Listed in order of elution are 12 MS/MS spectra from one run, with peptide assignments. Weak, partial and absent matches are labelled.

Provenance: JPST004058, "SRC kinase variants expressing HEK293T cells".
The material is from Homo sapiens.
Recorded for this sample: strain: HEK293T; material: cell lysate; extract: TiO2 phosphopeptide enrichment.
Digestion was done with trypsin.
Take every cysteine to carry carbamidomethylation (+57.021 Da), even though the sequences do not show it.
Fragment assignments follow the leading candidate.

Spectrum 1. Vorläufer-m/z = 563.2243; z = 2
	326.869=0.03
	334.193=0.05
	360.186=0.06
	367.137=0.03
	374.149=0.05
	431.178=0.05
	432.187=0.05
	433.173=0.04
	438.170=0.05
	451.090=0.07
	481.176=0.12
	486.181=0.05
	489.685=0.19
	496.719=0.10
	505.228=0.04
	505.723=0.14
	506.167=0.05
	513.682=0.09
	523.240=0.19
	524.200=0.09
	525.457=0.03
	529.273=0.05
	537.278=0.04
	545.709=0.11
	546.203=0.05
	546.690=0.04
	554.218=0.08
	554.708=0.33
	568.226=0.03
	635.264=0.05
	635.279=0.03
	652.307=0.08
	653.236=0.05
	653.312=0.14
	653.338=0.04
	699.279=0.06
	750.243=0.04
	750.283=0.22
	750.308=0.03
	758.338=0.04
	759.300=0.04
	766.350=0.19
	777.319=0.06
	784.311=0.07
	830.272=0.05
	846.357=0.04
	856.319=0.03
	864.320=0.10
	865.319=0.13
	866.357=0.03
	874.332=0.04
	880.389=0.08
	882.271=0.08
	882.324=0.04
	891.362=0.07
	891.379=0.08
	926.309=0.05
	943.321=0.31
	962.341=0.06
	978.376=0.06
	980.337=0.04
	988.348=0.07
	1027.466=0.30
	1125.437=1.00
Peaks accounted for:
prec	1125.437
prec-NH3(2+)	554.708
y_6	750.283
y_8(2+)	489.685
y_7-H3PO4	766.350
y_8-NH3(2+)	481.176
y_7	864.320
y_8-H3PO4	880.389
prec-H2O(2+)	554.218
b_7	882.271
y_6-H3PO4	652.307
b_7-H3PO4	784.311
y_8	978.376
y_5	635.264
y_5-H3PO4	537.278
y_6-NH3(2+)	367.137
First choice: FNNDSHS(ph)PK
How sure: more likely than not
Not ruled out: FNNDS(ph)HSPK (less likely)
Species: Homo sapiens
Precursor neutral mass: 1124.434 Da

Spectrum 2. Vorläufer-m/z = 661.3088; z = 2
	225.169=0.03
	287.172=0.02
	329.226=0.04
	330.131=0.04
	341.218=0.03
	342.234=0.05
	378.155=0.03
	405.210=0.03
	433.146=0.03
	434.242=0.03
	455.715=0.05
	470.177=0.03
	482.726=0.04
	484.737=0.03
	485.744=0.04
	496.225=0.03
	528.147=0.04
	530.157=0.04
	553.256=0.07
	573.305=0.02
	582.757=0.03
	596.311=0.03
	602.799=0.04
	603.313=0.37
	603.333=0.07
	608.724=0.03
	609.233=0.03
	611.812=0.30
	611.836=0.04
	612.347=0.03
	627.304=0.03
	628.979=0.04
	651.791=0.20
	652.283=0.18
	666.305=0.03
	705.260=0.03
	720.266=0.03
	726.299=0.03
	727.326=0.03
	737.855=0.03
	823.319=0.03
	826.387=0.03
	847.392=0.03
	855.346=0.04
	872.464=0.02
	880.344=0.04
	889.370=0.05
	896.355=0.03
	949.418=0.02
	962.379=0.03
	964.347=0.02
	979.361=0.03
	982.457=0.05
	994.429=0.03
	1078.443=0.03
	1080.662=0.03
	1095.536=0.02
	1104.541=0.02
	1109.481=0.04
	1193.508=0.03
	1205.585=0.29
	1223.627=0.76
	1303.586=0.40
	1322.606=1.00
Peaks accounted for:
y_9-H3PO4	982.457
b_7	889.370
b_4	496.225
y_5	596.311
y_7	826.387
y_10	1193.508
b_6	726.299
y_10-H3PO4	1095.536
First choice: KLSS(ph)ETYSQAK
How sure: about even
Not ruled out: KLS(ph)SETYSQAK (less likely)
Species: Homo sapiens
Precursor neutral mass: 1320.603 Da

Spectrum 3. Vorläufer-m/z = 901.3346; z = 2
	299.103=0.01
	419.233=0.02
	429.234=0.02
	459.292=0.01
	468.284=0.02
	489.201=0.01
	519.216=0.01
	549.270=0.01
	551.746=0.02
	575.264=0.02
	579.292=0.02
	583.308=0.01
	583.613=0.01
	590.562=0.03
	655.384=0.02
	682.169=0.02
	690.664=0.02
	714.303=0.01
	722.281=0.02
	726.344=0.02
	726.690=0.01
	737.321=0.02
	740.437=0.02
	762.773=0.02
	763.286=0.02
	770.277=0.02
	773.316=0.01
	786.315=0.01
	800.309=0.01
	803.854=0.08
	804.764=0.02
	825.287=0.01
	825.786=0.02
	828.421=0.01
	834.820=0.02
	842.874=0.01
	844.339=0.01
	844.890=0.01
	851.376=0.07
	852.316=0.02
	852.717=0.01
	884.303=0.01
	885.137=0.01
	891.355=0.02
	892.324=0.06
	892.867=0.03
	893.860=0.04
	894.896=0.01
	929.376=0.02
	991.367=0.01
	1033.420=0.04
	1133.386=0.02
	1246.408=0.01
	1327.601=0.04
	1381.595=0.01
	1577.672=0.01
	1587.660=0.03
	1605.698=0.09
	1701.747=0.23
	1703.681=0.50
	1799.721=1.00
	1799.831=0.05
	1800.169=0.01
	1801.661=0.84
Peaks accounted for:
prec	1801.661
prec-H2O(2+)	892.324
b_9-H3PO4	1033.420
y_12(2+)	762.773
y_7	929.376
b_10	1246.408
b_4-NH3	489.201
y_6	800.309
First choice: YNLDAS(ph)EEEDS(ph)NKK
How sure: highly likely
Not ruled out: none
Modified residues: phosphorylation on S6 and phosphorylation on S11
Precursor mass error: +3.0 ppm
Species: Homo sapiens
Precursor neutral mass: 1800.655 Da

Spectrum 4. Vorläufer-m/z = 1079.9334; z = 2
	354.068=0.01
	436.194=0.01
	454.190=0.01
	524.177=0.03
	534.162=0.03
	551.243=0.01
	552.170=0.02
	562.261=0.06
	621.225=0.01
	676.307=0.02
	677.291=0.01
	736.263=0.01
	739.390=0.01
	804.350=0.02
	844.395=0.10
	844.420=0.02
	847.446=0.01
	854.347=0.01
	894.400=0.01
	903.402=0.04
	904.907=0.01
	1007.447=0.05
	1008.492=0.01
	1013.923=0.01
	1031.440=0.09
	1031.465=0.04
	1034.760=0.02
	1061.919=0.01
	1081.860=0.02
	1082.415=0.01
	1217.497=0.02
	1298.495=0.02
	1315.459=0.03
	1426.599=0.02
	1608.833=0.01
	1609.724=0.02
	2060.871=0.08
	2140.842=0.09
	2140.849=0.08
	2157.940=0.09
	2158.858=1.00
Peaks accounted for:
prec	2158.858
y_9	844.395
y_6	562.261
y_10	1007.447
y_18(2+)	903.402
a_5	524.177
b_12	1315.459
b_5-H2O	534.162
y_7	676.307
b_5	552.170
b_12-H3PO4	1217.497
y_16(2+)	804.350
b_5-H3PO4	454.190
b_6-H3PO4	551.243
y_18-H2O(2+)	894.400
y_20-NH3(2+)	1013.923
b_3	354.068
b_7	736.263
b_9-H3PO4	854.347
First choice: DAS(ph)PTPSTDAEYPANGSGADR
How sure: highly likely
Not ruled out: none
Modified residues: phosphorylation on S3
Precursor mass error: +1.6 ppm
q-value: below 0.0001
Species: Homo sapiens
Precursor neutral mass: 2157.852 Da

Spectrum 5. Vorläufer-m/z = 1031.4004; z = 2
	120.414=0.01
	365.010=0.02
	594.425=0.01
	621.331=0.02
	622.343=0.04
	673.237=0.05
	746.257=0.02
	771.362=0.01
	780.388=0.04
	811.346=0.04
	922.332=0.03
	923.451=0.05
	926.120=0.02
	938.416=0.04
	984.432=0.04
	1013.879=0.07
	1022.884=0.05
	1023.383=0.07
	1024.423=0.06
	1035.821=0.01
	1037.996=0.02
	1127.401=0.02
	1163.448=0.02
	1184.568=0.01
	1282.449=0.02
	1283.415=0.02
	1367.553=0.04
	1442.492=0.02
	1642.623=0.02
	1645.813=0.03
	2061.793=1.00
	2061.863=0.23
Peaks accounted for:
prec	2061.793
prec-NH3(2+) M+1	1023.383
prec-NH3(2+)	1022.884
y_12	1367.553
y_9	938.416
y_16(2+)	922.332
y_10-H2O	1163.448
y_14	1642.623
b_11	1282.449
b_12	1442.492
First choice: FANSCDSVY(ph)SACTDGTVK
How sure: highly likely
Not ruled out: none
Modified residues: phosphorylation on Y9
Precursor mass error: +0.3 ppm
Species: Homo sapiens
Precursor neutral mass: 2060.786 Da

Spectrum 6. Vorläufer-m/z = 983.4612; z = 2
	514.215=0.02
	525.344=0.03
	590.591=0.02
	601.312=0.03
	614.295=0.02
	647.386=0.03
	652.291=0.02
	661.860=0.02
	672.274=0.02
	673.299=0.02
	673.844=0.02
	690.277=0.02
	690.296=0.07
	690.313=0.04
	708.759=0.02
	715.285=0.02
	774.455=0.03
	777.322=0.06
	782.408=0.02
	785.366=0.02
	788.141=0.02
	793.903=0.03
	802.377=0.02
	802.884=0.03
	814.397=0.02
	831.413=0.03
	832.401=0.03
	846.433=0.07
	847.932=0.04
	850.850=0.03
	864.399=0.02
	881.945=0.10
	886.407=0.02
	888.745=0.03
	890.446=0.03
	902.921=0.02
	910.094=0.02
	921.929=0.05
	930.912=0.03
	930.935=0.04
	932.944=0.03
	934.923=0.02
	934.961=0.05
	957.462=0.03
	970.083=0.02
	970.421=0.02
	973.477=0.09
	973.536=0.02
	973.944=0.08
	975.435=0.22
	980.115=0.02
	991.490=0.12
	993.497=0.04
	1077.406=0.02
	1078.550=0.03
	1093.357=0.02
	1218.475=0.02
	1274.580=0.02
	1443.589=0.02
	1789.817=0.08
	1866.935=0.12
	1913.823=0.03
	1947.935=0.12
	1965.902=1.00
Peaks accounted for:
prec	1965.902
y_10	975.435
b_9	991.490
b_18-H3PO4(2+)	881.945
b_9-H2O	973.477
b_17	1789.817
y_7	690.296
b_17-H3PO4(2+)	846.433
y_8	777.322
b_18-H2O(2+)	921.929
b_18(2+)	930.935
b_5	525.344
b_8	890.446
b_15(2+) M+1	802.884
y_13	1274.580
b_17-H2O(2+)	886.407
y_7-H2O	672.274
b_15(2+)	802.377
internal-PTEGE	514.215
First choice: KPVTVS(ph)PTTPTSPTEGEAS
How sure: almost certain
Not ruled out: none
Modified residues: phosphorylation on S6
Precursor mass error: +5.0 ppm
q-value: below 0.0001
Species: Homo sapiens
Precursor neutral mass: 1964.908 Da

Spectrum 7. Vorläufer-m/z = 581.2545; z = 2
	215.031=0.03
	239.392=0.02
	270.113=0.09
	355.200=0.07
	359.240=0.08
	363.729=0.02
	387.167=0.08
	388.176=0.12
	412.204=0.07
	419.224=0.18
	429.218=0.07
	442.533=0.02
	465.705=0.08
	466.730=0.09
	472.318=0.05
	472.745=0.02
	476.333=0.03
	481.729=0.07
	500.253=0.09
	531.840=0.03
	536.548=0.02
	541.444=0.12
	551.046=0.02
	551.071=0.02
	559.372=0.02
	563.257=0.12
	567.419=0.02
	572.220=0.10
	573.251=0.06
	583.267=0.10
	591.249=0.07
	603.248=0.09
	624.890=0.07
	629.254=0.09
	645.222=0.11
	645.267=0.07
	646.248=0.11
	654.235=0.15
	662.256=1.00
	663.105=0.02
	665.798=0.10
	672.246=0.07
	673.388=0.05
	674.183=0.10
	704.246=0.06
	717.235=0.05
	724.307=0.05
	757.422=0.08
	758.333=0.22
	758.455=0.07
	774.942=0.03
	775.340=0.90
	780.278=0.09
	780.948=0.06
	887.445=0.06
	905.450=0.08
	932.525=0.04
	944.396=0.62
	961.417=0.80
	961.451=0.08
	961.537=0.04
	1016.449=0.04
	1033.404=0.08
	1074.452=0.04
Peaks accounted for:
y_5	662.256
y_6	775.340
y_7	961.417
y_7-NH3	944.396
y_4	419.224
y_6(2+)	388.176
y_5-NH3	645.222
b_4	500.253
b_3	387.167
internal-EWLY(ph)	672.246
First choice: AEWLY(ph)SQGK
How sure: almost certain
Not ruled out: none
Modified residues: phosphorylation on Y5
Precursor mass error: +3.5 ppm
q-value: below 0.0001
Species: Homo sapiens
Precursor neutral mass: 1160.494 Da

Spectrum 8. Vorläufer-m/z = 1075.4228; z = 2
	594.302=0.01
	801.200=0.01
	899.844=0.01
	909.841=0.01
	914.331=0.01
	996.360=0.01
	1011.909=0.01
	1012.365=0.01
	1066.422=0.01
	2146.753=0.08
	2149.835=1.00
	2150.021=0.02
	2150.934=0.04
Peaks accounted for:
prec	2149.835
prec-H2O(2+)	1066.422
First choice: LEY(ph)NY(ph)NSHNVYIM(ox)ADK
How sure: less likely
Not ruled out: LEYNY(ph)NSHNVY(ph)IM(ox)ADK (less likely); LEY(ph)NYNSHNVY(ph)IM(ox)ADK (less likely); LEYNY(ph)NS(ph)HNVYIM(ox)ADK (less likely)
Precursor neutral mass: 2148.831 Da

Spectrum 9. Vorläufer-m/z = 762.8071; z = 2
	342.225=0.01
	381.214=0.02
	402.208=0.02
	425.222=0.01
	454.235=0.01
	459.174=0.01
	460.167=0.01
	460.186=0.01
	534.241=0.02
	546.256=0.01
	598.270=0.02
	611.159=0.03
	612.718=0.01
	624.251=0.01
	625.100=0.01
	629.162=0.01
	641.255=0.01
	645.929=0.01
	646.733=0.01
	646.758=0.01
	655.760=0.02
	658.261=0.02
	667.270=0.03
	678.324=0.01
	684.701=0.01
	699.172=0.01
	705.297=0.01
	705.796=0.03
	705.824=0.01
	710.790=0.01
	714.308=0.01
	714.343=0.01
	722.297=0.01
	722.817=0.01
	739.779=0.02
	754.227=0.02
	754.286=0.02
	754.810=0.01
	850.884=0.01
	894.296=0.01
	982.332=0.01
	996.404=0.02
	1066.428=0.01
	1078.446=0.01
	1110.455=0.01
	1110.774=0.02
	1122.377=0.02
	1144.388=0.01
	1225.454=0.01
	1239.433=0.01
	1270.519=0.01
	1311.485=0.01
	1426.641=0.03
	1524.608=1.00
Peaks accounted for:
prec	1524.608
b_6	667.270
y_10(2+)	655.760
y_3	381.214
y_10-H2O(2+)	646.758
y_11(2+)	705.297
b_4	459.174
First choice: DVDEAHY(ph)AYSFK
How sure: about even
Not ruled out: DVDEAHYAY(ph)SFK (about even)
Species: Homo sapiens
Precursor neutral mass: 1523.600 Da

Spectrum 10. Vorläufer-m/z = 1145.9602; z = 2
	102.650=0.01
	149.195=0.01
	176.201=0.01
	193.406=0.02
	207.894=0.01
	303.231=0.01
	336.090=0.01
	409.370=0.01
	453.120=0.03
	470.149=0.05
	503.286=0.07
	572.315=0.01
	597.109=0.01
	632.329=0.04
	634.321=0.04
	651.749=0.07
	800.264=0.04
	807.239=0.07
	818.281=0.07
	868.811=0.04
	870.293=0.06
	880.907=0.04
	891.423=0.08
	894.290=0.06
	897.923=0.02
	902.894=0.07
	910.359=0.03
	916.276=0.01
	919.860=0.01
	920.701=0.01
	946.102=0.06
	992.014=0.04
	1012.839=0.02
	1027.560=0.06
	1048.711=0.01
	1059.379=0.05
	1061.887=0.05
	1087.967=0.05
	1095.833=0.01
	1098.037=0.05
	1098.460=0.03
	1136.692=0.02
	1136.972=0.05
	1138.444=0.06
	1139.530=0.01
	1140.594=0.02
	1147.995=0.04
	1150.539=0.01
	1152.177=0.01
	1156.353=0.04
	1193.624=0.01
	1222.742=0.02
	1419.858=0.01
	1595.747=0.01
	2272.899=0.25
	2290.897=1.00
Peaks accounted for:
prec	2290.897
y_7	891.423
y_4	503.286
b_7	818.281
prec-H2O(2+)	1136.972
b_4-H2O	470.149
b_7-H2O	800.264
b_10-NH3	1156.353
y_5	632.329
First choice: ENEDENSSS(ph)TNLCVEDLQK
How sure: less likely
Not ruled out: ENEDENSS(ph)STNLCVEDLQK (less likely); ENEDENSSST(ph)NLCVEDLQK (less likely)
Precursor neutral mass: 2289.906 Da

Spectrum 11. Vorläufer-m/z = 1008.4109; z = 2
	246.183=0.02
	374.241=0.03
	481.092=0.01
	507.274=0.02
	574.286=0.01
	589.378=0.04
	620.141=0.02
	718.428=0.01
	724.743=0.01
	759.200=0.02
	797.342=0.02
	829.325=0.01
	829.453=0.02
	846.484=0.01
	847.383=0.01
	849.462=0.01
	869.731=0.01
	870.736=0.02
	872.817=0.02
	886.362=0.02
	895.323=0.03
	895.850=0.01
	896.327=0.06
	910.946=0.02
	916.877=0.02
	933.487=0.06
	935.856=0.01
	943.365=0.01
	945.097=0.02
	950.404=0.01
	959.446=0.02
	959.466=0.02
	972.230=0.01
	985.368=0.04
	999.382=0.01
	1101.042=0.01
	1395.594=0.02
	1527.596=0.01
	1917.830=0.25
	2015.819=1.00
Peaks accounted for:
prec	2015.819
y_8	933.487
b_8-H3PO4	985.368
y_14(2+)	895.323
y_3	374.241
y_2	246.183
y_15-NH3(2+)	943.365
b_5-H3PO4	574.286
First choice: IIYDS(ph)DS(ph)ESEETLQVK
How sure: more likely than not
Not ruled out: IIY(ph)DS(ph)DSESEETLQVK (less likely); IIY(ph)DSDS(ph)ESEETLQVK (less likely)
Species: Homo sapiens
Precursor neutral mass: 2014.807 Da

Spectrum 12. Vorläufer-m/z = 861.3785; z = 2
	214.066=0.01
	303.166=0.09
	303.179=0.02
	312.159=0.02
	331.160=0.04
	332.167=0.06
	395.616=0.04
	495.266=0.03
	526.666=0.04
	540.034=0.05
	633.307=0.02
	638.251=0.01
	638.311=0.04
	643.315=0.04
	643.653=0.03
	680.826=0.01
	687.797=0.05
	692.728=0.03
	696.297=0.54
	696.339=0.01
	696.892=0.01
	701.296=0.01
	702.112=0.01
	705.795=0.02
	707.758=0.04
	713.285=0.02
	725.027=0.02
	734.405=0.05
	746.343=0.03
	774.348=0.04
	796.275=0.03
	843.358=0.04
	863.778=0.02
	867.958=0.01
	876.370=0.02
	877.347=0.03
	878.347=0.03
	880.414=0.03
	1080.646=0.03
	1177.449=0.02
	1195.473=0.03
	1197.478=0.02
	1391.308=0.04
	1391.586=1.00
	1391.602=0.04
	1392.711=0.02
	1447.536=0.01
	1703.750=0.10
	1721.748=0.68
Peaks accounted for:
y_11	1391.586
prec	1721.748
y_11(2+)	696.297
a_4	303.166
y_11-NH3(2+)	687.797
y_13(2+)	774.348
b_4	331.160
y_9	1195.473
y_9-H2O	1177.449
First choice: SSGVPVDGFY(ph)TEEVR
How sure: about even
Not ruled out: SSGVPVDGFYT(ph)EEVR (less likely)
Precursor neutral mass: 1720.742 Da